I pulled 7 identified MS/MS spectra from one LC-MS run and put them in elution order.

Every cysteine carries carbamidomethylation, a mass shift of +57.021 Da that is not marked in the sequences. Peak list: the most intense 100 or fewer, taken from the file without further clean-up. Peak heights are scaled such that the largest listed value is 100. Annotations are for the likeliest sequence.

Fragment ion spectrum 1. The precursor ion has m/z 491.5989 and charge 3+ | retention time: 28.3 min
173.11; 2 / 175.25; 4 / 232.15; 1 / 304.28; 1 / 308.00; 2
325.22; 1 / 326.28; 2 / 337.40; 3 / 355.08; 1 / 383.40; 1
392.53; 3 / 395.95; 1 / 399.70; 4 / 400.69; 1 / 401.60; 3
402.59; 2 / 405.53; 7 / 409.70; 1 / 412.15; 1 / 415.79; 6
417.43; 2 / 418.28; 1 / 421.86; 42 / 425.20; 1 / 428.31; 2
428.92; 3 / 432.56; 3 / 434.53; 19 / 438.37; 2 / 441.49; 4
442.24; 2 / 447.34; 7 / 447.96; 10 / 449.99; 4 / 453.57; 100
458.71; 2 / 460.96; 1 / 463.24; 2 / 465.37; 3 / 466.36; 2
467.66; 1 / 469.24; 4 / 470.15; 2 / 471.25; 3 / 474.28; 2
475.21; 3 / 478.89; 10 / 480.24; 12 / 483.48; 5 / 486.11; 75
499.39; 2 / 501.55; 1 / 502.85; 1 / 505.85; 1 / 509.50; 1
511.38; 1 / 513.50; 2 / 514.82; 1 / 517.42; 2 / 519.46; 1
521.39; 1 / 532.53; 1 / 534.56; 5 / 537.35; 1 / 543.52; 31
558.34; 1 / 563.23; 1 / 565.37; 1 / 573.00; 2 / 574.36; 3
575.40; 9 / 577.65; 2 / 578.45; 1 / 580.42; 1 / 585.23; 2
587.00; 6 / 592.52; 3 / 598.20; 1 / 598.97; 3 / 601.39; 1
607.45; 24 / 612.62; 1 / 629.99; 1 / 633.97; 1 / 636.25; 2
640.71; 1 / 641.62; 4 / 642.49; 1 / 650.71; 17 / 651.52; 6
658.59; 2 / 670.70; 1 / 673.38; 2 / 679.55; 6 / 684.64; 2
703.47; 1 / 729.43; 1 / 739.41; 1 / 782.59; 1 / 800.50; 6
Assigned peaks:
175.25	y_1 +R
417.43	y_3 +LE
575.40	y_5 +SA
800.50	y_7 +PK
478.89	y_8++ +R
543.52	y_9++ +E
607.45	y_10++ +K
650.71	y_11++ +S
434.53	y_11+++
679.55	y_12++ +G
453.57	y_12+++
173.11	b_2 +DG
673.38	b_6
337.40	b_6++
449.99	b_8++ +PK
Matches: {"DGSKERPKSALER": 0.99}

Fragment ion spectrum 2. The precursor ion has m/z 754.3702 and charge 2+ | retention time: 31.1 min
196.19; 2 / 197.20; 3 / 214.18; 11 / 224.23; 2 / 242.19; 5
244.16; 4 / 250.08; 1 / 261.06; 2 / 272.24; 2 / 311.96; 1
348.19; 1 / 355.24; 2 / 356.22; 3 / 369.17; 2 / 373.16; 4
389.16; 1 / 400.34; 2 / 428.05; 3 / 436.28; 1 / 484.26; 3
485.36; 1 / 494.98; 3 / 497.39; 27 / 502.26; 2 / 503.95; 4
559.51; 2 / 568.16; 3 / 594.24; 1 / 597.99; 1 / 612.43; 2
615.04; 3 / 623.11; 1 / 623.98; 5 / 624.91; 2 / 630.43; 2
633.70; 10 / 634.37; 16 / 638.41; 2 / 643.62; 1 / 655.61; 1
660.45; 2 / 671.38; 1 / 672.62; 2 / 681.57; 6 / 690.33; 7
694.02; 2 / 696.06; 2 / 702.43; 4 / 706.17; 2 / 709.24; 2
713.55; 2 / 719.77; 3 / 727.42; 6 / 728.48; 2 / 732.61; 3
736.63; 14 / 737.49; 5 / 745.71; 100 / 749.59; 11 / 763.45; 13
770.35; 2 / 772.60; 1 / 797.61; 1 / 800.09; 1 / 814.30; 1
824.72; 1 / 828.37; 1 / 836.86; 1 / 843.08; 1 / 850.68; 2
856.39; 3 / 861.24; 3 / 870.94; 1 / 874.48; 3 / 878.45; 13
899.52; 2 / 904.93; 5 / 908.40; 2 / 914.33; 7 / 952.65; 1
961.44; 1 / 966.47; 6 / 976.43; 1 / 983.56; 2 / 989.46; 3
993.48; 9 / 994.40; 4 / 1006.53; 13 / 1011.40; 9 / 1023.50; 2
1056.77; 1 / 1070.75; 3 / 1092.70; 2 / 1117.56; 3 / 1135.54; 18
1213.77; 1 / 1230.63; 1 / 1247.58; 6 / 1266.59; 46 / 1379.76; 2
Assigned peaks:
244.16	y_2 +PK
497.39	y_4 +PR
634.37	y_5 +H
763.45	y_6 +E
878.45	y_7 +D
1006.53	y_8 +Q
503.95	y_8++
1135.54	y_9 +E
1266.59	y_10 +M
633.70	y_10++
1379.76	y_11 +I
690.33	y_11++
242.19	b_2 +QI
373.16	b_3 +M
502.26	b_4 +E
874.48	b_7 +QDE
1011.40	b_8 +H
989.46	y_8-NH3
1117.56	y_9-H2O
224.23	b_2-H2O
355.24	b_3-H2O
356.22	b_3-NH3
484.26	b_4-H2O
727.42	b_6-H2O
856.39	b_7-H2O
993.48	b_8-H2O
1247.58	b_10-NH3
214.18	a_2
745.71	precursor-H2O++
485.36	b_4-H2O iso1
728.48	b_6-H2O iso1
Matches: {"QIMEQDEHPRPK": 0.99}

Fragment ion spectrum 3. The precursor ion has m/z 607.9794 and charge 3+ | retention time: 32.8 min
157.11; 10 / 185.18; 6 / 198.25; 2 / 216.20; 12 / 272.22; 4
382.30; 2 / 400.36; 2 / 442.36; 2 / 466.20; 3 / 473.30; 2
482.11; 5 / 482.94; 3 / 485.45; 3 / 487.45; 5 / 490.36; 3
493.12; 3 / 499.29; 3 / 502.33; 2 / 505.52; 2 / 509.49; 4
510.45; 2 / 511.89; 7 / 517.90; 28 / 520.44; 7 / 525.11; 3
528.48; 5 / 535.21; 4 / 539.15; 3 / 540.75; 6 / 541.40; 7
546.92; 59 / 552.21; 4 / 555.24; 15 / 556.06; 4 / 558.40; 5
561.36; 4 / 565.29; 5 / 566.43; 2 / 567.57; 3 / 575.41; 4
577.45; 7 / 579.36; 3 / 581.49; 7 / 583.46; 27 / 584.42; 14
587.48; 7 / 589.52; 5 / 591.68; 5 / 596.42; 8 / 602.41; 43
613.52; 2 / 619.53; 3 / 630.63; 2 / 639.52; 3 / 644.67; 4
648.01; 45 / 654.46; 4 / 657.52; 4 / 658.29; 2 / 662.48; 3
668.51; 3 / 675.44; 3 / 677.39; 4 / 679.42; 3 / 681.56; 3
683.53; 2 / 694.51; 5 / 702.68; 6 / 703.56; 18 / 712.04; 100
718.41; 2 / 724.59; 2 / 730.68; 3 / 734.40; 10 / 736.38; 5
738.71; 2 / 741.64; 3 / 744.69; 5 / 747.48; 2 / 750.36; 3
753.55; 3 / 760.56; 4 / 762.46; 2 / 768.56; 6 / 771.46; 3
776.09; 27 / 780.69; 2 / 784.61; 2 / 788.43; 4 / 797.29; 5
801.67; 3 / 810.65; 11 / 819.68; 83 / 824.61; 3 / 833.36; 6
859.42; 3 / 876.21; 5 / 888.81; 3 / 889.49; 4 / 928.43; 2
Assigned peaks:
734.40	y_6
583.46	y_10++
648.01	y_11++ +E
712.04	y_12++ +Q
776.09	y_13++ +K
819.68	y_14++ +S
546.92	y_14+++
185.18	b_2 +AL
272.22	b_3 +S
810.65	y_14-H2O++
157.11	a_2 or y_1-H2O
517.90	y_9++ or y_13+++
602.41	precursor-H2O+++
Matches: {"ALSKQEMQTATSQRSR": 0.99}

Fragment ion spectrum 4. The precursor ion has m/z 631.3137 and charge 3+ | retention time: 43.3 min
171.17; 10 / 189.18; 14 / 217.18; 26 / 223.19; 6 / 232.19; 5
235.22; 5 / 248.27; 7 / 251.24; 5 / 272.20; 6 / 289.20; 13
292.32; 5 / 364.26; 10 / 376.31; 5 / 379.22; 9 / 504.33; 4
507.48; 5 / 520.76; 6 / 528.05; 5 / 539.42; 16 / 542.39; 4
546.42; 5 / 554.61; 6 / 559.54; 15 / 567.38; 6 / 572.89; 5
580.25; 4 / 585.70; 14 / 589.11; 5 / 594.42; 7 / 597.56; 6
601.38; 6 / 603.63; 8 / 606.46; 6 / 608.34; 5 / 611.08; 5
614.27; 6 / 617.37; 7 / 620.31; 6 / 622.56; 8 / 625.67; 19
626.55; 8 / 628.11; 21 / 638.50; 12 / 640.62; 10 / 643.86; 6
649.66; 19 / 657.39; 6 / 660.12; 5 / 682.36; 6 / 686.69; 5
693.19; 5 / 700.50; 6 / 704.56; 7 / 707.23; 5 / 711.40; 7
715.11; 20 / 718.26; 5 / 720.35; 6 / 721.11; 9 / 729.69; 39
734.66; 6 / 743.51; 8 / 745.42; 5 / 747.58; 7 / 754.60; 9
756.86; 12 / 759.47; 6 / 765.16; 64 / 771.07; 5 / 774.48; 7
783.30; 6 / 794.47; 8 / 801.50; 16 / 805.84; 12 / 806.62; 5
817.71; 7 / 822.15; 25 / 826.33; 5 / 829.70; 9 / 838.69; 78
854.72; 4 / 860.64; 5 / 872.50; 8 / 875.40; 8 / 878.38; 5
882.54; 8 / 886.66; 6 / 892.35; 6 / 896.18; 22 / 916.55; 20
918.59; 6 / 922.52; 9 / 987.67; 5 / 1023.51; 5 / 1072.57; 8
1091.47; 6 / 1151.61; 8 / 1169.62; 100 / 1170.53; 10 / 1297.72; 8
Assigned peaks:
248.27	y_2 +TK
376.31	y_3 +K
539.42	y_4 +Y
638.50	y_5 +V
801.50	y_6 +Y
916.55	y_7 +D
1072.57	y_9 +GV
1169.62	y_10 +P
585.70	y_10++
1297.72	y_11 +K
649.66	y_11++
729.69	y_12++ +C
765.16	y_13++ +A
838.69	y_14++ +F
559.54	y_14+++
896.18	y_15++ +D
217.18	b_2 +TD
364.26	b_3 +F
546.42	b_10++
628.11	b_11++ +Y
640.62	y_11-H2O++
829.70	y_14-H2O++
189.18	a_2
625.67	precursor-H2O+++
1170.53	y_10 iso1
Matches: {"TDFACKPGVDYVYKTK": 0.99}

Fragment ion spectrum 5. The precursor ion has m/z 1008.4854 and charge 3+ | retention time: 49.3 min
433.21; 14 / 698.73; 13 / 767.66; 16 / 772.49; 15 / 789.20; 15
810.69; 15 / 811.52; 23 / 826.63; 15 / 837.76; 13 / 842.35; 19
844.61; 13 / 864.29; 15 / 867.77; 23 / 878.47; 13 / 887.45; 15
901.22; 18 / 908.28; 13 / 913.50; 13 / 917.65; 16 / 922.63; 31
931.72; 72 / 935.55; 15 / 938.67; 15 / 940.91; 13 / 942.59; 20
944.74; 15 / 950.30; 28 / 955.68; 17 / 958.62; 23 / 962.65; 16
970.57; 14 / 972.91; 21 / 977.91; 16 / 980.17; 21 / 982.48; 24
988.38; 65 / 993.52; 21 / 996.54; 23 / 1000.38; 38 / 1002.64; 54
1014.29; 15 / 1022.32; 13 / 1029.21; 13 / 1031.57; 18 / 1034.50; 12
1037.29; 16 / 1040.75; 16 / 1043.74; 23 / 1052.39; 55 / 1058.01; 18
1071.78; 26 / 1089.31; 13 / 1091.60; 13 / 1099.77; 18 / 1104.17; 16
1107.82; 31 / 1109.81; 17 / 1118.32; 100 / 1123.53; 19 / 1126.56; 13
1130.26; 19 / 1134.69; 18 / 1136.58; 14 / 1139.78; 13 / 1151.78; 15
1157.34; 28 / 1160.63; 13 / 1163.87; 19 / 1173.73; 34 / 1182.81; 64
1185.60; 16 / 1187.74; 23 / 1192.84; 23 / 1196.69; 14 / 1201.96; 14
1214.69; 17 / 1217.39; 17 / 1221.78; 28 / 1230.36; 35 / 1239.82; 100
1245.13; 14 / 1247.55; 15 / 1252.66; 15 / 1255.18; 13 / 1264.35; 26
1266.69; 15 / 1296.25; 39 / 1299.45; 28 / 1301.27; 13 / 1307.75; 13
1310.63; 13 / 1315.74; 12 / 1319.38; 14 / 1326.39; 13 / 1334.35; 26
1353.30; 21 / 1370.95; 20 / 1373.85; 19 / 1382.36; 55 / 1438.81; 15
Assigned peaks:
767.66	y_14++
867.77	y_16++ +LS
931.72	y_17++ +Q
988.38	y_18++ +I
1052.39	y_19++ +E
1118.32	y_20++ +M
1182.81	y_21++ +E
1239.82	y_22++ +N
1296.25	y_23++ +L
1382.36	y_25++ +GD
433.21	b_4
1089.31	b_19++
1002.64	precursor-H2O+++
Matches: {"MEGDLNEMEIQLSHANRHAAEATKTAR": 0.99}

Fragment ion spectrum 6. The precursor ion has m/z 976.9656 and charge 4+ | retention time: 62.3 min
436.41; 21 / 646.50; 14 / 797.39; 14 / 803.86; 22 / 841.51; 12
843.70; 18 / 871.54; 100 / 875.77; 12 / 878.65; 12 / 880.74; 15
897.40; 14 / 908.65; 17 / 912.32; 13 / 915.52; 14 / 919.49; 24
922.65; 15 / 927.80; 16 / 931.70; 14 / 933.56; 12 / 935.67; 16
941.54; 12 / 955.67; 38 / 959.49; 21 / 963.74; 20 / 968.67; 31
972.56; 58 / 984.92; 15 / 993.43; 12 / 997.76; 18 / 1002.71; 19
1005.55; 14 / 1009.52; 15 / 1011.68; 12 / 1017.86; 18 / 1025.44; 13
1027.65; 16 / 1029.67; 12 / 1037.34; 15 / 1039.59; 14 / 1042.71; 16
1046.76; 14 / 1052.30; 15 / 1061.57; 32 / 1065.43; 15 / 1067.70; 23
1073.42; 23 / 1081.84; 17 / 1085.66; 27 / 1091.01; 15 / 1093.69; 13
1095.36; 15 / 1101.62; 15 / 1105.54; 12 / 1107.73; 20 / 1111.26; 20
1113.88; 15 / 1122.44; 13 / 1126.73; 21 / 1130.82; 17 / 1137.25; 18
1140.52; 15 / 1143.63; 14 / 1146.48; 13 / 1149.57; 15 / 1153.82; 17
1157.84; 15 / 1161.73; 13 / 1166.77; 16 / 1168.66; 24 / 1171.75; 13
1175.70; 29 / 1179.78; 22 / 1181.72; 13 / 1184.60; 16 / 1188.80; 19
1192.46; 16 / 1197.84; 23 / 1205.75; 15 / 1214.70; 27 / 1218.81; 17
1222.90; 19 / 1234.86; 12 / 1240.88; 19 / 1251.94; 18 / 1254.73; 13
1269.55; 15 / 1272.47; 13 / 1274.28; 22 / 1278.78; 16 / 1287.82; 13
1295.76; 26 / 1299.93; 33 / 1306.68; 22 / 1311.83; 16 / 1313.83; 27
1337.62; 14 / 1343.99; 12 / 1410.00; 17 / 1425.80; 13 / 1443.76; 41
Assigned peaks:
646.50	y_6
871.54	y_8 +PQ
972.56	y_9 +T
1085.66	y_10 +L
1214.70	y_11 +E
1313.83	y_12 +V
1153.82	y_20++
1061.57	y_27+++
1443.76	b_13
1002.71	b_17++
1111.26	b_19++ +CG
1175.70	b_20++ +E
1295.76	y_12-H2O
1149.57	b_11-H2O
Matches: {"MVSSYVGENAEFERQYLCGELEVELTPQGTLAER": 0.90}

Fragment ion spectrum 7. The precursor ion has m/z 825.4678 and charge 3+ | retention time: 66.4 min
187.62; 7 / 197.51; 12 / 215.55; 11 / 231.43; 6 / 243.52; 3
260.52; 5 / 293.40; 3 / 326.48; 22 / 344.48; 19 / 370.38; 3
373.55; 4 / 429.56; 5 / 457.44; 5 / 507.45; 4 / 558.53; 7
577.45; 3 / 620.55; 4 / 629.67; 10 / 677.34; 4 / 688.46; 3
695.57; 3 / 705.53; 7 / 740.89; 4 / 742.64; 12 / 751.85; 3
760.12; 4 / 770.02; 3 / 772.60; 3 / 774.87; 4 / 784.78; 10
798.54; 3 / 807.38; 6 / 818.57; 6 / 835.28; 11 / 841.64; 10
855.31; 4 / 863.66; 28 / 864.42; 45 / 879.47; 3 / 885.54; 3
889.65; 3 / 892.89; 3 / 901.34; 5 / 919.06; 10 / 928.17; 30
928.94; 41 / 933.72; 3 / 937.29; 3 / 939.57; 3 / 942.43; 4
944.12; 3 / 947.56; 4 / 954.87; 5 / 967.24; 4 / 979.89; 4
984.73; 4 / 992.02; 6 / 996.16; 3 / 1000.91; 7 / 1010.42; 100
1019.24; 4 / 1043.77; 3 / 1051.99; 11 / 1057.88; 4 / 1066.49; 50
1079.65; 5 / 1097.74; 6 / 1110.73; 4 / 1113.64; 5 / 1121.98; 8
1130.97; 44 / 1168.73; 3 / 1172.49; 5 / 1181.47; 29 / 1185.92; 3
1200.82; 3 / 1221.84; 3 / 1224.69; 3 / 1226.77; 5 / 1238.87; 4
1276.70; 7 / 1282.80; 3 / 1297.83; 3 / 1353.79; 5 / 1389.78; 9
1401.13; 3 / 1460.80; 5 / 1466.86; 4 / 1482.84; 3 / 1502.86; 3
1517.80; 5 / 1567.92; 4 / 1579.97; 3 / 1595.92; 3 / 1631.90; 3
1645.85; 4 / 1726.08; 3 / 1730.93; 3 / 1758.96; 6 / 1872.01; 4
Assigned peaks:
260.52	y_2 +LK
373.55	y_3 +L
558.53	y_5 +GQ
629.67	y_6 +A
742.64	y_7 +I
841.64	y_8 +V
954.87	y_9 +L
1238.87	y_11 +QR
784.78	y_14++ +SEI
835.28	y_15++ +T
1726.08	y_16 +G
863.66	y_16++
928.17	y_17++ +E
1066.49	y_19++ +IY
1130.97	y_20++ +E
1181.47	y_21++ +T
215.55	b_2 +IT
344.48	b_3 +E
457.44	b_4 +I
620.55	b_5 +Y
1051.99	b_19++
197.51	b_2-H2O
326.48	b_3-H2O
889.65	b_8-H2O
Matches: {"ITEIYEGTSEIQRLVIAGQLLK": 0.99}

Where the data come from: The sample comes from Pogona vitticeps. Enzymatic digestion was performed using trypsin. The instrument used was Orbitrap Fusion Lumos. Fragment tolerance: 0.5 m/z.